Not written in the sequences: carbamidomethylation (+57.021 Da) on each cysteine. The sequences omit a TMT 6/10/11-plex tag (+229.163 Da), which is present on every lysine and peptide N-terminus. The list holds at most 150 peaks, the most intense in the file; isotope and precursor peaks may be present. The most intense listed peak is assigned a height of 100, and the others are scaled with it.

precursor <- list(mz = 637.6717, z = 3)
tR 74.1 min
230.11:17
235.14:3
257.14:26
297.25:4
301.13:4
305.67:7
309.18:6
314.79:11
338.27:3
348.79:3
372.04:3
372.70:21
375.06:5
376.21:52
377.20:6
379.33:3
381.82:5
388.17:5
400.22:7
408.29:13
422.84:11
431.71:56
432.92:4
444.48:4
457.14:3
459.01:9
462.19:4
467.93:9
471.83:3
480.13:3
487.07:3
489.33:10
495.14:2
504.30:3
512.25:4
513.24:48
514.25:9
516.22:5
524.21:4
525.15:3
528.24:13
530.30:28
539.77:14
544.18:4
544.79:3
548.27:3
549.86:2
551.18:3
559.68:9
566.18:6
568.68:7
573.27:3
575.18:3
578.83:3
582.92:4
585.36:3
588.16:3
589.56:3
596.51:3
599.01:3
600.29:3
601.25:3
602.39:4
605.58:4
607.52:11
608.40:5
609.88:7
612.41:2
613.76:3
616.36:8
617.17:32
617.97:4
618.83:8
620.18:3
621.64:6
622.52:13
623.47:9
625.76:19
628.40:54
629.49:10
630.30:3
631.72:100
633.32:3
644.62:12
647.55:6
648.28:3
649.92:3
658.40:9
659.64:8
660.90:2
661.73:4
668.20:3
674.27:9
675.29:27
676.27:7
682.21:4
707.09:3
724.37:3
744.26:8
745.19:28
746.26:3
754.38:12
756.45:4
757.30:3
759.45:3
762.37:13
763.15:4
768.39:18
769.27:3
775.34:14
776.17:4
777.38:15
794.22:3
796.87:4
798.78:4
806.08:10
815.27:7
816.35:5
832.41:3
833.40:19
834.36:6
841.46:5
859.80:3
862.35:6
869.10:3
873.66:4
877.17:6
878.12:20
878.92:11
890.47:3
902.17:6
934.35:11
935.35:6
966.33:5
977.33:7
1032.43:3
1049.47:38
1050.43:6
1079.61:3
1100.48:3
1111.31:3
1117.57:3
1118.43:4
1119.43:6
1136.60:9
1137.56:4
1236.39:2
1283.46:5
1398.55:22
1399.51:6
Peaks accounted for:
ion	m/z
y1 +K	376.21
y2 +H	513.24
y2++	257.14
y3 +D	628.40
y3++	314.79
y4 +F	775.34
y5 +S	862.35
y5++	431.71
y6 +D	977.33
y6++	489.33
y7++ +T	539.77
y8++ +A	575.18
y9++ +S	618.83
y13++	806.08
b1 +A	301.13
b2 +V	400.22
b3 +G	457.14
b4 +A	528.24
b5 +F	675.29
b6 +S	762.37
b7 +A	833.40
b8 +T	934.35
b8++	467.93
b9 +D	1049.47
b10 +S	1136.60
b12 +FD	1398.55
b13++ +H	768.39
b6-H2O	744.26
b7-H2O++	408.29
b10-H2O++	559.68
parent-H2O+++	631.72
y1 isotope	377.20
y2 isotope	514.25
y3 isotope	629.49
b5 isotope	676.27
y4 isotope	776.17
b7 isotope	834.36
b8 isotope	935.35
b9 isotope	1050.43
b10 isotope	1137.56
b12 isotope	1399.51
Leading candidate: AVGAFSATDSFDHK
Estimated confidence: firm
PTMs: only the fixed ones
Molecular formula: C80[13C]8H133N19[15N]2O26
Error: -0.4 ppm
Cleavages seen: 13 of 13
From protein: Parvalbumin alpha (PVALB, P20472)
Location: 15-28

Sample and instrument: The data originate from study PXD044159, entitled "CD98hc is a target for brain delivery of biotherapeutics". Sample species: Homo sapiens. The digest was prepared with trypsin. How were the spectra acquired? On Orbitrap Fusion, using CID. The fragment scans are low resolution (about ±0.5 m/z).